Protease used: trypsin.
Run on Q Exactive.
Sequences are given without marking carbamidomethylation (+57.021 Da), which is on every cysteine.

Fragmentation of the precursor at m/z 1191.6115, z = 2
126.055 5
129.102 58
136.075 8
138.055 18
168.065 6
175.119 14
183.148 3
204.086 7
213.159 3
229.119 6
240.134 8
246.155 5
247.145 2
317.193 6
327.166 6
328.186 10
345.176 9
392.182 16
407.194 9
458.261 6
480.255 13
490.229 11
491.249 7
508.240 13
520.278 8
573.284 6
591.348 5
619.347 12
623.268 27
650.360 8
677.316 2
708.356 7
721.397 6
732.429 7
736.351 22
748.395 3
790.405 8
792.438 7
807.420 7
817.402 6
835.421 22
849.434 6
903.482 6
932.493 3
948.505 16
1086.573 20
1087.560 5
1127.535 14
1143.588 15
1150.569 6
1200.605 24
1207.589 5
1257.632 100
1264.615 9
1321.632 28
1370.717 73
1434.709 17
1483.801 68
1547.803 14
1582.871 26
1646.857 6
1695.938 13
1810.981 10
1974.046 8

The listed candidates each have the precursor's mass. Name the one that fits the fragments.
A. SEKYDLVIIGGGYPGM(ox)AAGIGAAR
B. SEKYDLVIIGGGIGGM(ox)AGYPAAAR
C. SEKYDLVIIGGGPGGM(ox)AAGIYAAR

C, namely SEKYDLVIIGGGPGGM(ox)AAGIYAAR.

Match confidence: very high
Ion assignments: 1257.632 = y15-CH4SO; 1370.717 = y16-CH4SO; 1483.801 = y17-CH4SO; 1321.632 = y15; 623.268 = b5; 1582.871 = y18-CH4SO; 1200.605 = y14-CH4SO; 736.351 = b6; 835.421 = b7; 1086.573 = y12-CH4SO; 1434.709 = y16; 392.182 = internal YDL; 948.505 = b8; 1143.588 = y13-CH4SO; 1547.803 = y17; 175.119 = y1; 508.240 = b4; 480.255 = y4; 490.229 = b4-H2O; 1810.981 = y20-CH4SO; 328.186 = internal DLV; 407.194 = internal KYD; 1264.615 = y14; 345.176 = b3; 1974.046 = y21-CH4SO; 520.278 = internal KYDL; 136.075 = immonium Y; 650.360 = y6; 491.249 = internal YDLV; 708.356 = a6; 807.420 = a7; 792.438 = y8; 1150.569 = y12; 327.166 = b3-H2O; 721.397 = y7; 817.402 = b7-H2O; 1646.857 = y18; 317.193 = y3; 1207.589 = y13; 246.155 = y2; 932.493 = y10-CH4SO